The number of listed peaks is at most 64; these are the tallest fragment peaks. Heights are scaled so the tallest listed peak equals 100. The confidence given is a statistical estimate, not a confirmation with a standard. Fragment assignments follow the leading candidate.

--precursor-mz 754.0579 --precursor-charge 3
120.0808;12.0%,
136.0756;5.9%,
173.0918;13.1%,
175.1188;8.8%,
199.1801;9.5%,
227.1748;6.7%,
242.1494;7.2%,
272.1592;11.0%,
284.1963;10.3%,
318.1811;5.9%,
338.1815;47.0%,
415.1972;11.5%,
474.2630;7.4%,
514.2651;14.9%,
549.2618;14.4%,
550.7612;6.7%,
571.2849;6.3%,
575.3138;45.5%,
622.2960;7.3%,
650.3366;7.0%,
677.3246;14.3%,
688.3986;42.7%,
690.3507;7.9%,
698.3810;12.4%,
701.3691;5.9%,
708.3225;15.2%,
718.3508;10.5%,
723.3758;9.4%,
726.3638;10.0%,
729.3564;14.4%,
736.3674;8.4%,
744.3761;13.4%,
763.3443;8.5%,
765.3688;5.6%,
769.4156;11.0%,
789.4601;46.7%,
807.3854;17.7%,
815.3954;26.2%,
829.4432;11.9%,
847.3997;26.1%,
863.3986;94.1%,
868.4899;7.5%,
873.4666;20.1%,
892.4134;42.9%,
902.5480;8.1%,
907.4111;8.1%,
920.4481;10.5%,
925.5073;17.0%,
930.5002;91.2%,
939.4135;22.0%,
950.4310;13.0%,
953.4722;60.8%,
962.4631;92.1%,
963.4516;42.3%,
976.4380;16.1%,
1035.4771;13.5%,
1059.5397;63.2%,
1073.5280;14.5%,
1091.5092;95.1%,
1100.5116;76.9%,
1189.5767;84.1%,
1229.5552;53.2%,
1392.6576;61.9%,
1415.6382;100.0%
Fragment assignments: 175.12 y1, 474.26 y4, 575.31 y5, 688.40 y6, 873.47 y8, 930.50 y9, 1059.54 y10, 1392.66 y13, 953.47 y18^2, 227.17 b2, 284.20 b3, 769.42 b8, 868.49 b9, 925.51 b10, 847.40 y16-H2O^2, 199.18 a2, 242.15 int(IGA), 415.20 int(PPGY), 514.27 int(PPGYV), 571.28 int(PPGYVG), 120.08 imm(F), 136.08 imm(Y)
Putative IDs:
1. LIGAPPGYVGFEEGGQLTEAVR | very strong
Modifications: none | Elemental formula: C102H158N26O32 | Calculated monoisotopic mass: 2259.1535 Da | Precursor mass error: -0.7 ppm | Matched intensity: 32% | Bond coverage: 13 of 21 | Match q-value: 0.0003 | Protein: Uncharacterized protein (PPAR00522_LOCUS10826, A0A7S0UX72) | Residues: 424-445 | Precursor neutral mass: 2259.152 Da | Order not shown by the fragments: P5-Y8, F11-E12, G15-Q16, E19-V21
Probably mixed in: TAVLTM[+15.9949]DVWEHAYYIDYR [z=3] - 173.09 b2, 272.16 b3, 338.18 y2, 729.36 y5, 892.41 y6, 963.45 y7, 1100.51 y8, 1229.56 y9, 1415.64 y10

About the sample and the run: Sample organism: Polytomella sp. SAG 198.80. Sample conditions: strain: SAG 198.80; material: cells; medium: HBP medium with butyrate (1 gC/L); time: exponential growth phase. Proteins were cut into peptides with trypsin. The mass spectrometer used for acquisition was Q Exactive HF.